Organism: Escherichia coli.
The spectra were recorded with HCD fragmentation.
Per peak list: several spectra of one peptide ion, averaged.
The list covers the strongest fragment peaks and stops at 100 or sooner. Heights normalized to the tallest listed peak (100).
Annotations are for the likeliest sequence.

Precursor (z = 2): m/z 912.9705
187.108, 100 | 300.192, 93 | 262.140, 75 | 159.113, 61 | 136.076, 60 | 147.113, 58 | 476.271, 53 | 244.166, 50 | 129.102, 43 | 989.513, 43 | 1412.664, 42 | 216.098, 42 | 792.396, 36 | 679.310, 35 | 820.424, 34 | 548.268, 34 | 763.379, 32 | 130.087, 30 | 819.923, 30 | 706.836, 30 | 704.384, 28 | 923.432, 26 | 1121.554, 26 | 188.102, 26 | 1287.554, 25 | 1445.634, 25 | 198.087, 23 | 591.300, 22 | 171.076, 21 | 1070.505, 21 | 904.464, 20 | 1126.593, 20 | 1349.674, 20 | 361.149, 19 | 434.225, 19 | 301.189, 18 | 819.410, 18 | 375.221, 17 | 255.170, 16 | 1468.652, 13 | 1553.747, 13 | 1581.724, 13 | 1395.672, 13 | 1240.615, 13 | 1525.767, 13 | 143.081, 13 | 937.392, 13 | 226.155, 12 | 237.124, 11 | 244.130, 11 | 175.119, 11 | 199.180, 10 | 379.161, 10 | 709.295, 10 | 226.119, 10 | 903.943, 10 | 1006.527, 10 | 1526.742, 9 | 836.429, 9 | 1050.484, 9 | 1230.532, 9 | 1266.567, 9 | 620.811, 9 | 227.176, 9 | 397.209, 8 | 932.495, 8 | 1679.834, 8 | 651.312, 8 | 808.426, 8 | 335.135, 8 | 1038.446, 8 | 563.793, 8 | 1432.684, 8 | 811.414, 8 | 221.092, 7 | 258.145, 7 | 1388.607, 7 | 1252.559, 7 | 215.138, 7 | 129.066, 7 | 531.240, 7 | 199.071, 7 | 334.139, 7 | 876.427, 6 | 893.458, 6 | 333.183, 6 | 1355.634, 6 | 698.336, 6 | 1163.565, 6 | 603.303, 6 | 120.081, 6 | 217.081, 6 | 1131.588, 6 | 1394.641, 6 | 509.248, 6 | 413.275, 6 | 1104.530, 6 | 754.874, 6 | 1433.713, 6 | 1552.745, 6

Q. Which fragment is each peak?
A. y1 (147.113), y2 (262.140), y3 (375.221), y4 (476.271), y5 (591.300), y6 (704.384), y7 (819.410), y8 (932.495), y9 (989.513), y10++ (563.793), y11 (1240.615), y11++ (620.811), y12 (1355.634), y13 (1412.664), y13++ (706.836), y14 (1525.767), y14++ (763.379), y15++ (819.923), b2 (187.108), b3 (300.192), b4 (413.275), b8 (836.429), b9 (893.458), b10 (1006.527), b11 (1121.554), b13 (1349.674), y1-H2O (129.102), y1-NH3 (130.087), y2-H2O (244.130), y13-H2O (1394.641), y14-NH3++ (754.874), y15-NH3++ (811.414), b9-NH3 (876.427), b11-NH3 (1104.530), a2 (159.113), a8 (808.426), parent-NH3++ (904.464), internal DT-H2O (199.071), internal LL-CO (199.180), internal TL (215.138), internal DT (217.081), internal LL (227.176), y15++ M+1 (820.424)

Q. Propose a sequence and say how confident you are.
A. {"SVLLGDNHGLDIDTLDK": "99%"}

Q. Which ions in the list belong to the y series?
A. y1, y2, y3, y4, y5, y6, y7, y8, y9, y10, y11, y12, y13, y14 and y15.

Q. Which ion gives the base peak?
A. That peak, m/z 187.108, is b2: the first 2 residues (SV), charge 1+.

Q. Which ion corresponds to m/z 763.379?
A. You are looking at y14++ at m/z 763.379, which corresponds to the last 14 residues (LGDNHGLDIDTLDK), charge 2+.

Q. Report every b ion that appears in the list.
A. b2, b3, b4, b8, b9, b10, b11 and b13.